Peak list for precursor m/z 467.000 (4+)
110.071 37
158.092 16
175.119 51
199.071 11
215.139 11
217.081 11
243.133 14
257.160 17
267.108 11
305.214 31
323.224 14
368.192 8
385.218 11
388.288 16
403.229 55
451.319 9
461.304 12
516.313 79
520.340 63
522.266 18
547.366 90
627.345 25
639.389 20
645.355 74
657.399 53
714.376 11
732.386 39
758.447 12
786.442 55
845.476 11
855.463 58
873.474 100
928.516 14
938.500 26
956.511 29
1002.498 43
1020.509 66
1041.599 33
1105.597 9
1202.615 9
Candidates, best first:
#1 SK(+304.21)HESM(+15.99)ISELEVR - confident
Mods: a TMTpro tag on K2 and oxidation on M6
Chemical formula: C72[13C]7H134N20[15N]2O27S
Explained intensity: 80%
Residues the ladder does not order: S1-K2, E11-V12
Peak labels: imm H (110.071), y1-NH3 (158.092), y1 (175.119), internal-ES-H2O (199.071), internal-EL-CO (215.139), internal-ES (217.081), internal-EL (243.133), y2-NH3 (257.160), internal-HE (267.108), intact tag (305.214), y3-H2O (385.218), y3 (403.229), y4 (516.313), b2 (520.340), y5-H2O (627.345), b3-H2O (639.389), y5 (645.355), b3 (657.399), y6-H2O (714.376), y6 (732.386), a4 (758.447), b4 (786.442), y7 (845.476), b5-H2O (855.463), b5 (873.474), b6-CH4SO (956.511), b6-H2O (1002.498), b6 (1020.509), b8-H2O (1202.615)

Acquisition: Sample from Mus musculus. Sample details: strain: C57BL/6J; genotype: wild type; mixed in run: ages 6, 15, 24 and 30 months. The digestion used trypsin. Spectra from Orbitrap Fusion Lumos.